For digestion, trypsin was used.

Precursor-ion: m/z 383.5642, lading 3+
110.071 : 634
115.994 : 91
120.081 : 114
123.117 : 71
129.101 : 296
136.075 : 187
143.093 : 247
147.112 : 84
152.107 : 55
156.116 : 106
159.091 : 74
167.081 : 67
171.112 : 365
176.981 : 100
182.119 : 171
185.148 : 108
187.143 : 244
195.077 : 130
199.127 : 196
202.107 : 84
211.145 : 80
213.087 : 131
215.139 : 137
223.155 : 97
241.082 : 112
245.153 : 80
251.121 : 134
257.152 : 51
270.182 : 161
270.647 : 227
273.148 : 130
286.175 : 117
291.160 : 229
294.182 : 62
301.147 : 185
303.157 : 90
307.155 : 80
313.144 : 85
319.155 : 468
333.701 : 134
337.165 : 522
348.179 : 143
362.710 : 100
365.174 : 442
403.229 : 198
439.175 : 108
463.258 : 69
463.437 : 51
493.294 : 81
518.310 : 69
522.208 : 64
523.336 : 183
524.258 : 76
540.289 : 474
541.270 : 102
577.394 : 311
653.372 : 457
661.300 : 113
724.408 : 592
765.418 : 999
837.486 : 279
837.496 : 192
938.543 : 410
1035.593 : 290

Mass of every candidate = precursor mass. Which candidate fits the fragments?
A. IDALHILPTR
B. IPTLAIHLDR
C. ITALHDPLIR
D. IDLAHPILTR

Result: B, IPTLAIHLDR. Ion types: b and y; matched: 2 for A, 11 for B, 4 for C and 2 for D.

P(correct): 99%
Fragment matches: y3 (403.229), y4 (540.289), y4^2 (270.647), y5 (653.372), y6 (724.408), y6^2 (362.710), y7 (837.496), y8 (938.543), y9 (1035.593), y9^2 (518.310), b2 (211.145), b3-H2O (294.182), int(TLA) (286.175), imm(H) (110.071)